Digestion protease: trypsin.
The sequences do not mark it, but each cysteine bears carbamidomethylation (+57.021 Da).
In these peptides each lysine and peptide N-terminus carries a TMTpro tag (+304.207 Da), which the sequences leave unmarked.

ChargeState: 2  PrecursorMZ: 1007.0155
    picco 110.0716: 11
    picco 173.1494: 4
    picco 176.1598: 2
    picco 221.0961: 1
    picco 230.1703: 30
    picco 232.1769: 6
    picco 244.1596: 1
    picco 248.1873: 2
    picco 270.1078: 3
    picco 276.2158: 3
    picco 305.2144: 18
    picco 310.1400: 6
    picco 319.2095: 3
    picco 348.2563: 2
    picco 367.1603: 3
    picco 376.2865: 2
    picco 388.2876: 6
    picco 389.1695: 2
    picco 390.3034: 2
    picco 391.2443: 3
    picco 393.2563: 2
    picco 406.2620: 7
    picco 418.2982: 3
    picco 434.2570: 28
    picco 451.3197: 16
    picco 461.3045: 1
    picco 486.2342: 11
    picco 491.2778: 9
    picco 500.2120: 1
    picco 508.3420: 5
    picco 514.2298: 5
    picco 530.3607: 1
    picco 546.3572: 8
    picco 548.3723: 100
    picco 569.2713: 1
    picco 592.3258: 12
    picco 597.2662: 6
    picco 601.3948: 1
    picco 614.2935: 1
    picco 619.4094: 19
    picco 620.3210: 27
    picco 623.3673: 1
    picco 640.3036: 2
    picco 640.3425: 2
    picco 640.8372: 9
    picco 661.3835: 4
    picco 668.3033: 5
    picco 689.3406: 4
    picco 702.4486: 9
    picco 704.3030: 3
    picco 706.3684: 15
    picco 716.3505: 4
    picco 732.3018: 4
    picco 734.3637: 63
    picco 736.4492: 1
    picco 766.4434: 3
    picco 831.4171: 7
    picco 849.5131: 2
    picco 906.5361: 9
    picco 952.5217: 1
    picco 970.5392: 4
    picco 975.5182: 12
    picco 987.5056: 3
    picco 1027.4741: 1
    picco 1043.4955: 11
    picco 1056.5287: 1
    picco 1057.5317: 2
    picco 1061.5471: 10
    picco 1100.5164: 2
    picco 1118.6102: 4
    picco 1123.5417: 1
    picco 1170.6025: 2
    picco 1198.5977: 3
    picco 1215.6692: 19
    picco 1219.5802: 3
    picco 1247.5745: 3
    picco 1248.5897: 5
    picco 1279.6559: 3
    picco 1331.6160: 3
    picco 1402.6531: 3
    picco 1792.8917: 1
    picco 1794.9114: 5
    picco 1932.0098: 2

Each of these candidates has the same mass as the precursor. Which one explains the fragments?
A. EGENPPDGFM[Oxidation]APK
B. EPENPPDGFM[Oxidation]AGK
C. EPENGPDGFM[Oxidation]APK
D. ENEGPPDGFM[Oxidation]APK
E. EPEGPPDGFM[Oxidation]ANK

Option: A; peptide: EGENPPDGFM[Oxidation]APK. Matched b and y ions by option: 15 for A, 4 for B, 11 for C, 13 for D and 3 for E.

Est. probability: 99%
Peak identities:
270.1078  int. PDG
305.2144  cleaved tag
310.1400  int. PPD
367.1603  int. PPDG
406.2620  a1
434.2570  b1
451.3197  y1
491.2778  b2
514.2298  int. PPDGF
530.3607  y2-H2O
548.3723  y2
592.3258  a3
601.3948  y3-H2O
619.4094  y3
620.3210  b3
640.3425  y9^2
702.4486  y4-CH4SO
706.3684  a4
716.3505  b4-H2O
734.3637  b4
766.4434  y4
831.4171  b5
849.5131  y5-CH4SO
906.5361  y6-CH4SO
970.5392  y6
1043.4955  b7
1100.5164  b8
1118.6102  y8-CH4SO
1215.6692  y9-CH4SO
1247.5745  b9
1279.6559  y9